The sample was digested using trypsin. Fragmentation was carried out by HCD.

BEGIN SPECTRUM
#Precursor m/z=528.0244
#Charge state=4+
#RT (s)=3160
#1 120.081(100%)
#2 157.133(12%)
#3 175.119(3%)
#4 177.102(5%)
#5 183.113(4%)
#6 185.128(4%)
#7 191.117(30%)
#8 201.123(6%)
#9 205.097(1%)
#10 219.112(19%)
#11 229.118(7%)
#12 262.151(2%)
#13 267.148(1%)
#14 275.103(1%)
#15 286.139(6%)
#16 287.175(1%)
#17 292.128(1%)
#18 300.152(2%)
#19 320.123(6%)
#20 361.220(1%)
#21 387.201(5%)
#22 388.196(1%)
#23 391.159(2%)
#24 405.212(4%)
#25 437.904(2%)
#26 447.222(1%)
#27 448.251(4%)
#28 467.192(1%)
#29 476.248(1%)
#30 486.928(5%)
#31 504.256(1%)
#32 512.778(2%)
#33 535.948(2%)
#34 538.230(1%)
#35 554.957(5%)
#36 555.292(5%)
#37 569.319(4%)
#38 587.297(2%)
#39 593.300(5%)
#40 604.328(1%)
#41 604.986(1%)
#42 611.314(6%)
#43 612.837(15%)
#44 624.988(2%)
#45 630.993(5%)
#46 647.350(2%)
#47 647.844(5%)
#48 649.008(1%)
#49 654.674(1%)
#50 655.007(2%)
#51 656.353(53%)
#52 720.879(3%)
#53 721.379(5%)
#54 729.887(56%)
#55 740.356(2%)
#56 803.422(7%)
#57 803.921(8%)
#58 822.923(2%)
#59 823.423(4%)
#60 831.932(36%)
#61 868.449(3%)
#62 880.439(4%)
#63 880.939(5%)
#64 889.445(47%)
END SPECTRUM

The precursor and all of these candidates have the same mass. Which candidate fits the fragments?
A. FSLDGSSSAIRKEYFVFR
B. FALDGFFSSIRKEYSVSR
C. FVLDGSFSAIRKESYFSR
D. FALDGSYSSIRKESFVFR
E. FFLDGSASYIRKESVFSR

Best fit: B

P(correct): 0.99
Peak labels:
120.081 F immonium
157.133 internal-AL-CO
175.119 y1
177.102 internal-GF-CO
183.113 internal-SI-H2O
185.128 internal-AL
191.117 a2
201.123 internal-SI
205.097 internal-GF
219.112 b2
229.118 internal-LD
262.151 y2
286.139 internal-LDG
300.152 internal-ALD
320.123 internal-DGF
361.220 y3
437.904 y11³⁺
447.222 b4
448.251 y4
467.192 internal-DGFF
486.928 y12³⁺
512.778 y8²⁺
535.948 y13³⁺
554.957 y14³⁺
555.292 y14³⁺ isotope
569.319 y9²⁺
593.300 y15³⁺
604.328 y10-NH3²⁺
611.314 y5
612.837 y10²⁺
630.993 y16³⁺
647.350 y11-H2O²⁺
647.844 y11-NH3²⁺
654.674 y17³⁺
655.007 y17³⁺ isotope
656.353 y11²⁺
720.879 y12-H2O²⁺
721.379 y12-NH3²⁺
729.887 y12²⁺
740.356 y6
803.422 y13²⁺
803.921 y13²⁺ isotope
823.423 y14-NH3²⁺
831.932 y14²⁺
868.449 y7
880.439 y15-H2O²⁺
880.939 y15-NH3²⁺
889.445 y15²⁺